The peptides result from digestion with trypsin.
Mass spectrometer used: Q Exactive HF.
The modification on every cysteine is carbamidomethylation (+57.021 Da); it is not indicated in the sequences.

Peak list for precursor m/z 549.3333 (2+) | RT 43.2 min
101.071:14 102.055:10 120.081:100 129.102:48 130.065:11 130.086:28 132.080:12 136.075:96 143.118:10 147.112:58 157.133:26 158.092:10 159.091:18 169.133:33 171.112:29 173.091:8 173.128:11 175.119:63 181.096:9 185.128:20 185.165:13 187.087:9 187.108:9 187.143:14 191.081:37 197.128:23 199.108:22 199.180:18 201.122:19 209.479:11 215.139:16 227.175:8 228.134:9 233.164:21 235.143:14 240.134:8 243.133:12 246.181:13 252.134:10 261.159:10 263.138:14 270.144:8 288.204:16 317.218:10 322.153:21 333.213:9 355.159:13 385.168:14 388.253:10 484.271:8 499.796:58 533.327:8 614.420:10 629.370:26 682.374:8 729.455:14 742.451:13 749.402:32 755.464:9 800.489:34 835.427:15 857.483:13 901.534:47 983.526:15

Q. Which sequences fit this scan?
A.
#1 VPTADLLAAVK	near certain, 99%

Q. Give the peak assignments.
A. 129.102: y1-H2O | 130.086: y1-NH3 | 147.112: y1 | 169.133: a2 | 197.128: b2 | 246.181: y2 | 252.134: internal PTA-H2O | 270.144: internal PTA | 317.218: y3 | 385.168: internal PTAD | 388.253: y4 | 499.796: y10^2 | 614.420: y6 | 729.455: y7 | 800.489: y8 | 901.534: y9